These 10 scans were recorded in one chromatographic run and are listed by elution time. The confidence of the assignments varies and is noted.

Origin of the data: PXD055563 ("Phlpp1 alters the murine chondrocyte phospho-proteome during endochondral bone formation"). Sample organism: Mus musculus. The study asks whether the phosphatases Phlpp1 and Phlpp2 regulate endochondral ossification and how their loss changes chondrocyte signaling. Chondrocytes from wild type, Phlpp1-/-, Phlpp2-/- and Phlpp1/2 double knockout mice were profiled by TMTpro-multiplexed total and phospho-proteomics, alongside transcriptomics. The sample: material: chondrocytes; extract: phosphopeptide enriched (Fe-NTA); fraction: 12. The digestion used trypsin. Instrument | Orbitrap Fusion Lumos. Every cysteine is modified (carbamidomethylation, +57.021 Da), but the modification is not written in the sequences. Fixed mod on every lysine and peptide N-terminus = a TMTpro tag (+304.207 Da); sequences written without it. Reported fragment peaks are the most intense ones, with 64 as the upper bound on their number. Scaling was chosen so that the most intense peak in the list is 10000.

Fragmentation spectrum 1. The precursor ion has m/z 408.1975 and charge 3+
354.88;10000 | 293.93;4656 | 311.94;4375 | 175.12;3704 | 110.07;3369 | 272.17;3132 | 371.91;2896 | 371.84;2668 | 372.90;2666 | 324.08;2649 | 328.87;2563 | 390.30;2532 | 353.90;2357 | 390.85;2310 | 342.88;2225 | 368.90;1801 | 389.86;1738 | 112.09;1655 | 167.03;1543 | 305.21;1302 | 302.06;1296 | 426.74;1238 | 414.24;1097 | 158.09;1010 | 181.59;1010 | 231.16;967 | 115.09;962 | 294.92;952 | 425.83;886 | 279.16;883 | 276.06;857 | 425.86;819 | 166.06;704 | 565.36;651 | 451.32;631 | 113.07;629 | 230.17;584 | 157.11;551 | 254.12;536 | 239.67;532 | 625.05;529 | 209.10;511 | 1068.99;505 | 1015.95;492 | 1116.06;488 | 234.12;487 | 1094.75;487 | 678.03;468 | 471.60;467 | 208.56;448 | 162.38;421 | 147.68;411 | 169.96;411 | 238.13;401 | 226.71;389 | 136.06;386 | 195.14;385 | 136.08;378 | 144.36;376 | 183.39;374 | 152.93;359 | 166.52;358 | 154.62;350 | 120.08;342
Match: unknown

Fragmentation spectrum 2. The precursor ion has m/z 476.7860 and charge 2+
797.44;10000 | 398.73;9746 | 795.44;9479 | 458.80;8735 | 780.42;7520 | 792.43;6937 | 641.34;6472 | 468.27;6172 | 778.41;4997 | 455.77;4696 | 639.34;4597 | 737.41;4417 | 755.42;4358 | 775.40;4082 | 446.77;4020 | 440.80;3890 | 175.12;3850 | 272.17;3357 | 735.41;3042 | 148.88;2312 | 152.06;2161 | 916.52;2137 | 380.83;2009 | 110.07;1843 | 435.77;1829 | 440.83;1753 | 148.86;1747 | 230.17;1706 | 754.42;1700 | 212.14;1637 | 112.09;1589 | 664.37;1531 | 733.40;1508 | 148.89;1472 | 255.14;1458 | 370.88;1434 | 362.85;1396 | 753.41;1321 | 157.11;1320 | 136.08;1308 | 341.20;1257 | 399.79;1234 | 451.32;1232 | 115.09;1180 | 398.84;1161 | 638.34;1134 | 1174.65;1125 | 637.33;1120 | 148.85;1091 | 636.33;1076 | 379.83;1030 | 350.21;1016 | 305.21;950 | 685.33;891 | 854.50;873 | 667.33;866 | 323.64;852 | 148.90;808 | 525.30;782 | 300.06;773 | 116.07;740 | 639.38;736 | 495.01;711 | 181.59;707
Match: not identified

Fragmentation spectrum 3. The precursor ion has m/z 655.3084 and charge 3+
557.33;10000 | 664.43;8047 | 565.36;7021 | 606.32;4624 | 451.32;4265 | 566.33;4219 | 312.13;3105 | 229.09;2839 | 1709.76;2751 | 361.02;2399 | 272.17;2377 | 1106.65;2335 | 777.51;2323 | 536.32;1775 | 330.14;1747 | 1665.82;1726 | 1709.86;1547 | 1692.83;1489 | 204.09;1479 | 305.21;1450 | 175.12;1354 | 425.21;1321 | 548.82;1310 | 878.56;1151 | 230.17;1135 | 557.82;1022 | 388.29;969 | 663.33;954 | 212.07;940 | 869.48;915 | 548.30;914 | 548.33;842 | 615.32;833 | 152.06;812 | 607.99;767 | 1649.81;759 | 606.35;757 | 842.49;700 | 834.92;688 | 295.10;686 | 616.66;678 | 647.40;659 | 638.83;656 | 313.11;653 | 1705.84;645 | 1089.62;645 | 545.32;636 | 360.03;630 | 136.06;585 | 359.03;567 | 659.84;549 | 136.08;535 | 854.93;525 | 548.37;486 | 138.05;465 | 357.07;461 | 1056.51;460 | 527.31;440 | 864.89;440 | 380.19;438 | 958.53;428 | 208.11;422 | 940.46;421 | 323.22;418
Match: none found

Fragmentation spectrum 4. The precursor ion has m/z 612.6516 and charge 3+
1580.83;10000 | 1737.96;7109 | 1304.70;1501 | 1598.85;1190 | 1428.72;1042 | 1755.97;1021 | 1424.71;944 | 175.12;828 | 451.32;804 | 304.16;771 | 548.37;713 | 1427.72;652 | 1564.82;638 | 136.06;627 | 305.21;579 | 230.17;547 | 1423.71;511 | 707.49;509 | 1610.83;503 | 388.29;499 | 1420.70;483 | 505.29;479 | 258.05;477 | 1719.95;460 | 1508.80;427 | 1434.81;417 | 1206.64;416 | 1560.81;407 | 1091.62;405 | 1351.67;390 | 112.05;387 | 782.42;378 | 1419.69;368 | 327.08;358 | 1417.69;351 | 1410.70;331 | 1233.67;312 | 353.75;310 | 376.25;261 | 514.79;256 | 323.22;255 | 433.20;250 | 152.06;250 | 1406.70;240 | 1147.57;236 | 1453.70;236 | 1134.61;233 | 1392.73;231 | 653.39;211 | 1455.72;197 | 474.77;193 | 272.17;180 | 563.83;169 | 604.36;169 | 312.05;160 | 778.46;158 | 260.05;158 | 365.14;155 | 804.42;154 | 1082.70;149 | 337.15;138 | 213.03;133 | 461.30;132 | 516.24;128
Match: AEVGEKT[Phospho]EER
Estimated confidence: 90%
Labelled peaks:
1580.83;10000 unassigned | 1737.96;7109 unassigned | 1304.70;1501 unassigned | 1598.85;1190 unassigned | 1428.72;1042 unassigned | 1755.97;1021 unassigned | 1424.71;944 unassigned | 175.12;828 y1 | 451.32;804 unassigned | 304.16;771 y2 | 548.37;713 unassigned | 1427.72;652 unassigned | 1564.82;638 unassigned | 136.06;627 unassigned | 305.21;579 intact tag | 230.17;547 unassigned | 1423.71;511 unassigned | 707.49;509 unassigned | 1610.83;503 unassigned | 388.29;499 unassigned | 1420.70;483 unassigned | 505.29;479 b2 | 258.05;477 unassigned | 1719.95;460 unassigned | 1508.80;427 unassigned | 1434.81;417 b8-H3PO4 | 1206.64;416 unassigned | 1560.81;407 unassigned | 1091.62;405 unassigned | 1351.67;390 unassigned | 112.05;387 unassigned | 782.42;378 unassigned | 1419.69;368 unassigned | 327.08;358 unassigned | 1417.69;351 unassigned | 1410.70;331 unassigned | 1233.67;312 y8-H3PO4 | 353.75;310 unassigned | 376.25;261 b1 | 514.79;256 unassigned | 323.22;255 unassigned | 433.20;250 y3 | 152.06;250 unassigned | 1406.70;240 unassigned | 1147.57;236 unassigned | 1453.70;236 unassigned | 1134.61;233 y7-H3PO4 | 1392.73;231 unassigned | 653.39;211 b7-H3PO4^2 | 1455.72;197 unassigned | 474.77;193 y5-H3PO4^2 | 272.17;180 unassigned | 563.83;169 unassigned | 604.36;169 b3 | 312.05;160 unassigned | 778.46;158 unassigned | 260.05;158 unassigned | 365.14;155 unassigned | 804.42;154 unassigned | 1082.70;149 unassigned | 337.15;138 unassigned | 213.03;133 unassigned | 461.30;132 unassigned | 516.24;128 y4-H3PO4

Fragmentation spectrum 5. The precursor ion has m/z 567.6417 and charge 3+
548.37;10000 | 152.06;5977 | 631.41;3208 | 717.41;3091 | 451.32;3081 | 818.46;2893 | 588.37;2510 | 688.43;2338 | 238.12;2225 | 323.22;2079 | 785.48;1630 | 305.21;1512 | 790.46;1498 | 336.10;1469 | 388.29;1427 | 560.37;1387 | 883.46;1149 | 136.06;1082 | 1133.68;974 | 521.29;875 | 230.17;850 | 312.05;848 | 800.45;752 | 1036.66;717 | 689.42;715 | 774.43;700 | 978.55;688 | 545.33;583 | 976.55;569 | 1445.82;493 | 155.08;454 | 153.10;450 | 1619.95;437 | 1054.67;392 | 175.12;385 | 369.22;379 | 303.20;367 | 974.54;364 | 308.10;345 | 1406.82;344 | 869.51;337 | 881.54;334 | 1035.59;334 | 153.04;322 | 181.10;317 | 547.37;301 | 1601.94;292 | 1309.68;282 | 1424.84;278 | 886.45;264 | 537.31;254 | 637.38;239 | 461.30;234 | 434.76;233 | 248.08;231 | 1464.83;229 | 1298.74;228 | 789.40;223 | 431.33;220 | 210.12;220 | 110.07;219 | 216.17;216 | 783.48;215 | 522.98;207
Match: unassigned

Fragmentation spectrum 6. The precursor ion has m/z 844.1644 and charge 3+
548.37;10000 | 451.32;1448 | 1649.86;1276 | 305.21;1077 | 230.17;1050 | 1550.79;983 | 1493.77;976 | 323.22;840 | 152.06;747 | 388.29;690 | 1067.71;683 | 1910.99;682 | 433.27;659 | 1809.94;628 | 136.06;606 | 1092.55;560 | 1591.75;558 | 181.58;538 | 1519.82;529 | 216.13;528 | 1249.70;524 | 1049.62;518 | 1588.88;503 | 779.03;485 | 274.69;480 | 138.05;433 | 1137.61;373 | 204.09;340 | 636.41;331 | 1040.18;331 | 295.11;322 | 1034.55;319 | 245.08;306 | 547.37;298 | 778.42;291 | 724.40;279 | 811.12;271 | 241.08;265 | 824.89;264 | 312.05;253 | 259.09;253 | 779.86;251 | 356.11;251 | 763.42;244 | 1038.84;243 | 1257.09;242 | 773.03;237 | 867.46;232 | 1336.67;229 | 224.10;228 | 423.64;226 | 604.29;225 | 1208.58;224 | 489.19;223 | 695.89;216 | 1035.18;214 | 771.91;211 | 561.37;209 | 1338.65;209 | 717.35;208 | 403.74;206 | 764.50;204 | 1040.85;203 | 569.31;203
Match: unknown

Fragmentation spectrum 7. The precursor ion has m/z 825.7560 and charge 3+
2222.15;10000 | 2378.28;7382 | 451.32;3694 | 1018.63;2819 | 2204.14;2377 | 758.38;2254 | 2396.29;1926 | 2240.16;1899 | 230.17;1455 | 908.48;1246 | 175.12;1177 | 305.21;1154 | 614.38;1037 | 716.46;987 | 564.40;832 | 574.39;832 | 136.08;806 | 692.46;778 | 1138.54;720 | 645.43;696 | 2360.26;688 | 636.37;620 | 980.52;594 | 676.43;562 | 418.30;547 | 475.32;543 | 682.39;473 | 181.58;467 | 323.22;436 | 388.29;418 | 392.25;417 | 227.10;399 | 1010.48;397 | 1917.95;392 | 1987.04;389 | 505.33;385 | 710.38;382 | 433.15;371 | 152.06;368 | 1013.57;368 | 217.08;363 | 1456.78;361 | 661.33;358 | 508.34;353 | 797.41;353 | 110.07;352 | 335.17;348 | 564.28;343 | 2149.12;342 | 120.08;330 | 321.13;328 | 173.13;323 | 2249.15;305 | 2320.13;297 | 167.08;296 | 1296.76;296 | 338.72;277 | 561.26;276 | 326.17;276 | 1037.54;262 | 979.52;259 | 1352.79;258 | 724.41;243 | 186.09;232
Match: unknown

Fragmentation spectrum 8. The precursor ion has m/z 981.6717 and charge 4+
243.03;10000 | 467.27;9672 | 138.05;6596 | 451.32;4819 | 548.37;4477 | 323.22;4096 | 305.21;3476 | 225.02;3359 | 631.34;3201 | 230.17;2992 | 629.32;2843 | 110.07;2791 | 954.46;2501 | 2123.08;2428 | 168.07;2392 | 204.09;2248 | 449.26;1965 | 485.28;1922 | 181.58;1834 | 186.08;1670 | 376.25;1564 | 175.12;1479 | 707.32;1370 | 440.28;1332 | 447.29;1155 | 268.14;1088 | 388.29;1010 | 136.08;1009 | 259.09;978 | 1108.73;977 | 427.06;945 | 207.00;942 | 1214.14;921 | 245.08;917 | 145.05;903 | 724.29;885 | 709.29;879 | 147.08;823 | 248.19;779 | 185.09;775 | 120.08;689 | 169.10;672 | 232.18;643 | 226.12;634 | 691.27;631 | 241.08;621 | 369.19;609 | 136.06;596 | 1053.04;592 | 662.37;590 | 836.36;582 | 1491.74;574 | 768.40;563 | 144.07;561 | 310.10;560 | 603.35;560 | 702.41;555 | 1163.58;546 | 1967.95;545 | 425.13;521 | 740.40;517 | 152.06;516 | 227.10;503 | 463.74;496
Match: unidentified

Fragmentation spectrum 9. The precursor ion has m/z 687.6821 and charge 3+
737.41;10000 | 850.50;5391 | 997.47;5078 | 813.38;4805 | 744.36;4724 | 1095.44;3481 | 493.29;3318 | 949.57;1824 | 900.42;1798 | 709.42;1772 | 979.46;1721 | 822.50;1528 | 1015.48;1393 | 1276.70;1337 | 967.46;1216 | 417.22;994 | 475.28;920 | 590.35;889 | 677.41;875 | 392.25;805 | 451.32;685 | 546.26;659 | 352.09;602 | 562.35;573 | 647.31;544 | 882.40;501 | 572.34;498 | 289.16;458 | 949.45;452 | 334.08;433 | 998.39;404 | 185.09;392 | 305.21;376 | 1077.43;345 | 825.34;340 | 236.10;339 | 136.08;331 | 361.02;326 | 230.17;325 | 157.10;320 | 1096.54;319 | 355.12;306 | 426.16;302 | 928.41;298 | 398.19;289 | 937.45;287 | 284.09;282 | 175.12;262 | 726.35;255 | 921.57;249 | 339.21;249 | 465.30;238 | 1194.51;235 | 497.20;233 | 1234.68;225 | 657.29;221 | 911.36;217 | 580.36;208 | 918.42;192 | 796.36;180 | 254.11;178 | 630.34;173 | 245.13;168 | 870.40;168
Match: unidentified

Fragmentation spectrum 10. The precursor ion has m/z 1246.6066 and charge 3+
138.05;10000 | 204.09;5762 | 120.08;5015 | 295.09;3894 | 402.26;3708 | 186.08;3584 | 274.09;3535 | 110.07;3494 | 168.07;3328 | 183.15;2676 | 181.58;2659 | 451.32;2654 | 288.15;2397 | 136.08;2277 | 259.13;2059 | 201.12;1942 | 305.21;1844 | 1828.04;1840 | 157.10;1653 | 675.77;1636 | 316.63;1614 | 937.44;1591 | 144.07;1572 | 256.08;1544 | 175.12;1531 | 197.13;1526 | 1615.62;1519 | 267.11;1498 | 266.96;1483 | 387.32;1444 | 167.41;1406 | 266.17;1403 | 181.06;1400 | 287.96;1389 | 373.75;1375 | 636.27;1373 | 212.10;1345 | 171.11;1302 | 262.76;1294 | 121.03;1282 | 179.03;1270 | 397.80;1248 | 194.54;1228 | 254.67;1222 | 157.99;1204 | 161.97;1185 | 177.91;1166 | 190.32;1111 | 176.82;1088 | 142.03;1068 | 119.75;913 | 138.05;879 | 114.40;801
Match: unidentified